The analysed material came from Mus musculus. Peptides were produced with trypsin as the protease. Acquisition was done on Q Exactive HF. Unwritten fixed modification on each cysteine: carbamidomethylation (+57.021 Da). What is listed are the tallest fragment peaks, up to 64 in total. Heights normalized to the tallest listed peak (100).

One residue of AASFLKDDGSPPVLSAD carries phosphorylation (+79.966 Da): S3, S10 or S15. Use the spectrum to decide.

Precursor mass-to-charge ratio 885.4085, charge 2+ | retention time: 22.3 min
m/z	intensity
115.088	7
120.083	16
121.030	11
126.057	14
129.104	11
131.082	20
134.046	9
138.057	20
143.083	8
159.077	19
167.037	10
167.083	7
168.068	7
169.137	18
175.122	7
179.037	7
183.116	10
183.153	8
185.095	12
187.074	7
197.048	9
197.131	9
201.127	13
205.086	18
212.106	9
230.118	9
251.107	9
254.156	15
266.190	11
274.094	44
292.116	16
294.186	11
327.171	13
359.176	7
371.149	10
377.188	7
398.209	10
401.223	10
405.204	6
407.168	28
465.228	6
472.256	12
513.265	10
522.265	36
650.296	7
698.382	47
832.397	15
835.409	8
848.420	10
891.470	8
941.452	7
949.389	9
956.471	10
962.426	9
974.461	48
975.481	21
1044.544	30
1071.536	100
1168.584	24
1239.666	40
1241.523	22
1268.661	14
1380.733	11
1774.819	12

The modification sits at S10, so the peptide is AASFLKDDGS[Phospho]PPVLSAD. What is seen for y3 at 292.116, y4 at 405.204 and y7 at 698.382 fits S10 and does not fit S15. The ions b3 at 230.118, b4 at 377.188 and b8 at 848.420 fit S10 and not S3.

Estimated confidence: near certain
Explained peaks: a2 115.088, imm F 120.083, y1 134.046, b2 143.083, y2-H2O 187.074, y2 205.086, b3-H2O 212.106, b3 230.118, y3 292.116, int PPV 294.186, b4-H2O 359.176, b4 377.188, y4 405.204, b5-H2O 472.256, y7 698.382, b8 848.420, b10-H3PO4 974.461, b11-H3PO4 1071.536, b12-H3PO4 1168.584, b14-H3PO4 1380.733